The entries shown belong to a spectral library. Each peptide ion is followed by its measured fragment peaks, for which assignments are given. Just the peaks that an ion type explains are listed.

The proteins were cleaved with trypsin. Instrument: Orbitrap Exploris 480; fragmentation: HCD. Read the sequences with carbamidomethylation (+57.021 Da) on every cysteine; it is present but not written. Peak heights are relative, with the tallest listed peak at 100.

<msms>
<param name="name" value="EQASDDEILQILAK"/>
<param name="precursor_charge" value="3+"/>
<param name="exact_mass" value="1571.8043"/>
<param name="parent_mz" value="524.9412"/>
<mz_array>101.071 102.055 129.102 130.086 147.113 201.125 218.150 227.173 240.098 242.150 258.110 311.135 331.232 355.232 389.131 444.315 555.351 572.375 628.219 685.462 757.263 775.281 798.542 888.370</mz_array>
<intensity_array>14 45 46 14 27 9 38 9 31 37 8 22 22 18 10 30 25 48 9 100 17 35 15 9</intensity_array>
<ion>"imm(Q)" "a1" "y1-H2O" "y1-NH3" "y1" "y2-NH3" "y2" "IL internal" "b2-H2O" "LQ internal" "b2" "b3-H2O" "y3" "ILQ internal" "ASDD internal" "y4" "y5-NH3" "y5" "b6-H2O" "y6" "b7-H2O" "b7" "y7" "b8"</ion>
</msms>
Certainty: 99%